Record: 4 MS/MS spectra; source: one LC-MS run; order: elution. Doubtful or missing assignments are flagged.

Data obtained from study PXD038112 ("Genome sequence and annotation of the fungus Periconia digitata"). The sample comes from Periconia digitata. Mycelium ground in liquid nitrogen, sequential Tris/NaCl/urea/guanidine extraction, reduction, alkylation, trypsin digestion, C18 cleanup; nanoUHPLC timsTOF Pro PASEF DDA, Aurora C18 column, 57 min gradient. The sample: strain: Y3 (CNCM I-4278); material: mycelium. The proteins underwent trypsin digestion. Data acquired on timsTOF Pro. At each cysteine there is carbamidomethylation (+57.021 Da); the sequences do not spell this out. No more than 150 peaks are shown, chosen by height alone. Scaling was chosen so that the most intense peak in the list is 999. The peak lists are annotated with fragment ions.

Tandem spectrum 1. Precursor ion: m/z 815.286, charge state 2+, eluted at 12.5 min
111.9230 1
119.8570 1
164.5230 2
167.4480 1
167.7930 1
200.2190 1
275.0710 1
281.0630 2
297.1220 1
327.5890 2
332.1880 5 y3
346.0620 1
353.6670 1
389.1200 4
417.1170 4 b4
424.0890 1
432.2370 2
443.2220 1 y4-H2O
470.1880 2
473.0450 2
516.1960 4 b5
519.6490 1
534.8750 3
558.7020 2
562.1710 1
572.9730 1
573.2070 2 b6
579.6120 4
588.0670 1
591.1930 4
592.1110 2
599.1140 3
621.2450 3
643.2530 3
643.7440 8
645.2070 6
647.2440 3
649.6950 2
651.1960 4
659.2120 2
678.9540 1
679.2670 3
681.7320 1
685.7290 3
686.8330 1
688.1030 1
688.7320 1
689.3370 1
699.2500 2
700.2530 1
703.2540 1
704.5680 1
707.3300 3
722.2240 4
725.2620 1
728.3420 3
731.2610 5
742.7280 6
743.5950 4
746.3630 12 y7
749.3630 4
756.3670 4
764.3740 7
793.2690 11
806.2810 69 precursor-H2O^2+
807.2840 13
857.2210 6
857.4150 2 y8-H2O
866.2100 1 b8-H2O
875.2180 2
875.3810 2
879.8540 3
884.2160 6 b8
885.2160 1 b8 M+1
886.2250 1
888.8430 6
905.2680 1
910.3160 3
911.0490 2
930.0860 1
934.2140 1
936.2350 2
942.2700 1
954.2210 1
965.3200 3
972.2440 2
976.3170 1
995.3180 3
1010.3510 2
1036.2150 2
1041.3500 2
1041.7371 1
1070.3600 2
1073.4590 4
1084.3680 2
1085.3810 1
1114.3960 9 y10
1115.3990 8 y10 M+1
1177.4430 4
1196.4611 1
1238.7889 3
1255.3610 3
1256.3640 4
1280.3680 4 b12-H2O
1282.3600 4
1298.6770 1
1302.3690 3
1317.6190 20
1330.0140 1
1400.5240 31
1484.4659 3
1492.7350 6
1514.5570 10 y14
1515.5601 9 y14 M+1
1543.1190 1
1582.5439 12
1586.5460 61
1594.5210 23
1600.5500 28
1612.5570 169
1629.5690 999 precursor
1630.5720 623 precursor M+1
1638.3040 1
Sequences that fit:
1. DDDAVGEESPTENAK with an iron(III) ion in place of three protons (+52.911 Da) (unlocalised) (confidence 0.40)
2. anything else (confidence 0.60)
Precursor neutral mass: 1628.557 Da

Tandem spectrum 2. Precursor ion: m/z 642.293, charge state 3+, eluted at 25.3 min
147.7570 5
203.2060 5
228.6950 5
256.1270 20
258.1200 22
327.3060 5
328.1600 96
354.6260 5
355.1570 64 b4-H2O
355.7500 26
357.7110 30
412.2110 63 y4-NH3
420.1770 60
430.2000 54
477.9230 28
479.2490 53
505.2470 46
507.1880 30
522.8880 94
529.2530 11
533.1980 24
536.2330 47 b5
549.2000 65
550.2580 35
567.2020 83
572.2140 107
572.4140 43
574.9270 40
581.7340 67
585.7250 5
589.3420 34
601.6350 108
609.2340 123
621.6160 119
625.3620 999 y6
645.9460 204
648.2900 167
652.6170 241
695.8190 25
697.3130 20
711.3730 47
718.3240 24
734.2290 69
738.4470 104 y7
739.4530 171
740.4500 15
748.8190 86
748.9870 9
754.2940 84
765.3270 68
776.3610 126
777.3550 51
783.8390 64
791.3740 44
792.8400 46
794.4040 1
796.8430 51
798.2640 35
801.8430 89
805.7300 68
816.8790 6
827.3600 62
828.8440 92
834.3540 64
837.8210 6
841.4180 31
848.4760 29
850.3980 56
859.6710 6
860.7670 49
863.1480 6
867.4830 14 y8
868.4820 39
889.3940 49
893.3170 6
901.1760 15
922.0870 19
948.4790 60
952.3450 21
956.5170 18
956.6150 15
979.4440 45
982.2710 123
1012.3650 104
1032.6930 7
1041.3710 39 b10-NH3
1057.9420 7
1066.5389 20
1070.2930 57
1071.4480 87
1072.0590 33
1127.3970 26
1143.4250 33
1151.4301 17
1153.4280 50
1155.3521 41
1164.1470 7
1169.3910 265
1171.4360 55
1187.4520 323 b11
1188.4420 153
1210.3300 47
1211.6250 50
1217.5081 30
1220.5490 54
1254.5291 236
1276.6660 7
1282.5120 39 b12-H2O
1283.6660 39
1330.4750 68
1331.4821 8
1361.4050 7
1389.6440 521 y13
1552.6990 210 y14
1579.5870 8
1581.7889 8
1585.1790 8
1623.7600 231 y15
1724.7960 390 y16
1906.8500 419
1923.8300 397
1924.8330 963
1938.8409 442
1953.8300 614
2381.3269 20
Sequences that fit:
1. EATAYGPEQSELPVNPAK, carrying an aluminium ion in place of three protons (+23.958 Da) at an undetermined site (confidence 0.35)
2. anything else (confidence 0.65)
Precursor neutral mass: 1923.857 Da

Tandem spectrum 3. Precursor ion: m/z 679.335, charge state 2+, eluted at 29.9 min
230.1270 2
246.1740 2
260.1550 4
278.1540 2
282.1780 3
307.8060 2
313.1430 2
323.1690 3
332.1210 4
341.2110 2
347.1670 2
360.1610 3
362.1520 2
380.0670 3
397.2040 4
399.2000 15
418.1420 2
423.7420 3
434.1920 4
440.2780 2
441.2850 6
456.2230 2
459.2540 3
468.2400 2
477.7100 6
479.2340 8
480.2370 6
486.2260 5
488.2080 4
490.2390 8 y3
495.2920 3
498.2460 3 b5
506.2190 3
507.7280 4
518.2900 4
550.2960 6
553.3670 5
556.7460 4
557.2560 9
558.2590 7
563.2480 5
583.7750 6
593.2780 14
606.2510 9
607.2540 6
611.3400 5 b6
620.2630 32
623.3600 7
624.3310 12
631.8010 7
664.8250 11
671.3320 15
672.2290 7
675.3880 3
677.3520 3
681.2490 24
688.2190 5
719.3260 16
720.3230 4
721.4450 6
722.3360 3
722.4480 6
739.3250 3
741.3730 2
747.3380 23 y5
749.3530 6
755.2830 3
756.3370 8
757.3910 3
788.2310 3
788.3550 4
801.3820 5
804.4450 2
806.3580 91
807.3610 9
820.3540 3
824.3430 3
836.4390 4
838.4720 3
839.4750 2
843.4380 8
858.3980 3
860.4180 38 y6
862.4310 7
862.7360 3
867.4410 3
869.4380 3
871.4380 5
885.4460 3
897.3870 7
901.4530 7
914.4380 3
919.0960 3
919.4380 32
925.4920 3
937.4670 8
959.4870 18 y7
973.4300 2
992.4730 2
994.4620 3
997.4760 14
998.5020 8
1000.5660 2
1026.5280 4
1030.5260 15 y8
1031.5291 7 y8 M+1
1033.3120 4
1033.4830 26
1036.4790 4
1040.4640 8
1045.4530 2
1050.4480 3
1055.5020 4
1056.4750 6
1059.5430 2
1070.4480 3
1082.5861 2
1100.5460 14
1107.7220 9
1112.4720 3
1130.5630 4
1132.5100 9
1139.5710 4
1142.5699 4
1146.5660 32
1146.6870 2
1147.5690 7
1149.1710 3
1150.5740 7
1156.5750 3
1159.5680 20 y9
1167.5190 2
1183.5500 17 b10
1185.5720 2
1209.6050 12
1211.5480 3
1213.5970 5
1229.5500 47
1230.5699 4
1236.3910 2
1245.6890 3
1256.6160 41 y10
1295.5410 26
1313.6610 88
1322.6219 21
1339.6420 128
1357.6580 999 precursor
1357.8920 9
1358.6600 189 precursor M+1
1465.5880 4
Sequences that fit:
1. TPEAVLEQWER (confidence 0.90)
Precursor neutral mass: 1356.655 Da
Termini: one end was not made by the enzyme

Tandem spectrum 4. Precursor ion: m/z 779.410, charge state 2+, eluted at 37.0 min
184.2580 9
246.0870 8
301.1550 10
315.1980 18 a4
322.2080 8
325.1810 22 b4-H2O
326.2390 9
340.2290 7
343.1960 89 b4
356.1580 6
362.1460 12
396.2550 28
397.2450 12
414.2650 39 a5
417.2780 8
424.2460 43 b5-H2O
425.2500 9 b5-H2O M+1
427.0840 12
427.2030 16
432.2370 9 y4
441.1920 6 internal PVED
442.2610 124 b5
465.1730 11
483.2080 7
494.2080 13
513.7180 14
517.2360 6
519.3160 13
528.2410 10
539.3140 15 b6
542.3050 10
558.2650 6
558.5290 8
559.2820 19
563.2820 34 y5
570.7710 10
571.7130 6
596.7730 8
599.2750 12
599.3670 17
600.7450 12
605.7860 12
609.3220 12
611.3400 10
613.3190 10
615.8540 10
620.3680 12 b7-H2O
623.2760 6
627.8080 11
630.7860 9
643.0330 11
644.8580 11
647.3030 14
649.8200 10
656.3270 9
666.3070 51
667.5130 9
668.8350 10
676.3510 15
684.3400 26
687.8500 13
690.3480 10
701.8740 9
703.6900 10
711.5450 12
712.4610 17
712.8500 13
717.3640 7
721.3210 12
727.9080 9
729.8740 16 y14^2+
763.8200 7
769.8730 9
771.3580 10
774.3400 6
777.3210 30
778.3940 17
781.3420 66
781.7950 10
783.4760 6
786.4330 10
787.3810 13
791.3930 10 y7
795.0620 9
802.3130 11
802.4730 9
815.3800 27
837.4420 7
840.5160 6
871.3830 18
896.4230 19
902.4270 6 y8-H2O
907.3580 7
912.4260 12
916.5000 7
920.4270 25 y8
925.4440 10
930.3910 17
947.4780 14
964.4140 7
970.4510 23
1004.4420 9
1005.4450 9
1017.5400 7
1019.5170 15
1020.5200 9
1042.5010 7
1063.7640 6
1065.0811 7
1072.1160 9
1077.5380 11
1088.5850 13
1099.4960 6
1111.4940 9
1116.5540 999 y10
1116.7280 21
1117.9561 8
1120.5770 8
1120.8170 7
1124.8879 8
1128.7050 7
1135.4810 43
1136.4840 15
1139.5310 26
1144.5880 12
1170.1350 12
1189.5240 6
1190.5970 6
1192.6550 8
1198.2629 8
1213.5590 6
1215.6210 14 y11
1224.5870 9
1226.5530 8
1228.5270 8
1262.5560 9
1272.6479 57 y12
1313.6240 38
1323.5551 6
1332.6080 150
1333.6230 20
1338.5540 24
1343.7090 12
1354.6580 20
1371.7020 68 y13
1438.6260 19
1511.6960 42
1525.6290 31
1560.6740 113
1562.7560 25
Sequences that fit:
1. VSVGVPVEDLMADVK (confidence 0.99)
Precursor neutral mass: 1556.805 Da
Termini: one end was not made by the enzyme